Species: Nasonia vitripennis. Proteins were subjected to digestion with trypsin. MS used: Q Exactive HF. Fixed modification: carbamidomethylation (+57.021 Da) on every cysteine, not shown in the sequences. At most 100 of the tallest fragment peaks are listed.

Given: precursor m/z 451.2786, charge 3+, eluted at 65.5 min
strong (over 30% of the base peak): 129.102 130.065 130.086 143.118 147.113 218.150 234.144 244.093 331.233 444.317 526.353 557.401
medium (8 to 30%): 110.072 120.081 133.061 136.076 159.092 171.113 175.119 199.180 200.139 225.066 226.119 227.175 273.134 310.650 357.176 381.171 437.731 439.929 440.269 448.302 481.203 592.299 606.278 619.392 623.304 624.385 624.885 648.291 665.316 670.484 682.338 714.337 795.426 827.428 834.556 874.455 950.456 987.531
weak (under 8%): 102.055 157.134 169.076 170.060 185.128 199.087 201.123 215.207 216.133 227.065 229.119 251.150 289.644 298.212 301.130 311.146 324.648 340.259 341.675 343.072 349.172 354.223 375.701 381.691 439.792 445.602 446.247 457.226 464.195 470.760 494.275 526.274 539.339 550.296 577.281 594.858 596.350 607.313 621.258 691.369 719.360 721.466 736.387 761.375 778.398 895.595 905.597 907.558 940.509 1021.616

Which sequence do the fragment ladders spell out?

The precursor m/z of 451.2786 at charge 3+ translates to a neutral mass of 1350.814 Da.

y ladder as read from the C-terminus, with water plus a proton (19.018) as the base:
y1 147.113: +128.095 = K
y2 218.150: +71.037 = A
y3 331.233: +113.083 = L/I
y4 444.317: +113.084 = L/I
y5 557.401: +113.084 = L/I
y6 670.484: +113.083 = L/I
y8 895.595: +225.111 = maybe P + Q; order not shown
Going from the last y ion to the whole peptide (MH+): 456.23 = a stretch of undetermined residues

b series, N-terminal end first, starting from the mass of a proton (1.007):
b2 301.130: +300.123 = maybe H + Y, or N + W; order not shown
b3 457.226: +156.096 = R
b5 682.338: +225.112 = maybe P + Q; order not shown
b6 795.426: +113.088 = L/I

The steps fix <300.123>R<225.112>LLLLAK, where a mass stands for residues that they leave open. L = Leu or Ile.

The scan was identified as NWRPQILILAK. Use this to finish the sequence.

300.123 = NW (calculated 300.122)
225.112 = PQ (calculated 225.111)
Calculated mass 1350.814 Da; observed 1350.814 Da.

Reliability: confident, 99%
Annotated peaks: 147.113 is y1 | 129.102 is y1-H2O | 218.150 is y2 | 444.317 is y4 | 526.353 is y9^2+ | 557.401 is y5 | 331.233 is y3 | 130.086 is y1-NH3 | 619.392 is y10^2+ | 273.134 is a2 | 682.338 is b5 | 159.092 is immonium W | 448.302 is y8^2+ | 670.484 is y6 | 665.316 is b5-NH3 | 795.426 is b6 | 200.139 is y2-H2O | 778.398 is b6-NH3 | 201.123 is y2-NH3 | 895.595 is y8 | 340.259 is int. ILI | 229.119 is b3^2+ | 446.247 is b7-NH3^2+ | 298.212 is int. ILA | 445.602 is parent-NH3^3+ | 341.675 is b5^2+ | 457.226 is b3 | 439.792 is y8-NH3^2+ | 301.130 is b2